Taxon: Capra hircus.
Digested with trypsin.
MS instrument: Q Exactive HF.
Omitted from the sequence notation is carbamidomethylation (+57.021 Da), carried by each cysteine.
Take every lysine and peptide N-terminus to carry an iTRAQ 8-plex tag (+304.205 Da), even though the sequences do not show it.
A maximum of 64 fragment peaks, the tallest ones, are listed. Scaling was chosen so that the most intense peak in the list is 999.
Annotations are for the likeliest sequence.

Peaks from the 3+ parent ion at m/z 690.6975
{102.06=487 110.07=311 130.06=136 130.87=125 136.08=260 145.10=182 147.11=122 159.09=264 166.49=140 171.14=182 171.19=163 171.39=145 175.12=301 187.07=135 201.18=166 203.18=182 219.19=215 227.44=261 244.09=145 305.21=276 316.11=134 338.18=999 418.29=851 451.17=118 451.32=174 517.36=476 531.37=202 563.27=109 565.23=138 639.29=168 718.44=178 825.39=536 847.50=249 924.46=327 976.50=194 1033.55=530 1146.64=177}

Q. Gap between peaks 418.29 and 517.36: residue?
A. The spacing comes out at 99.07. That corresponds to valine (V), residue mass 99.07.

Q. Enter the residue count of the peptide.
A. 16 residues long.

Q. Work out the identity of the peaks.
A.
ion	m/z
y1	175.12
y2	338.18
y4	639.29
y6	825.39
y7	924.46
b1	418.29
b2	517.36
b5	718.44
b6	847.50
b8	1033.55
b9	1146.64
internal-GE	187.07
internal-GEE	316.11
immonium E	102.06
immonium Y	136.08
immonium W	159.09

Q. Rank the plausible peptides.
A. IVSGGEEGLVSVWDYR (prob. 0.99)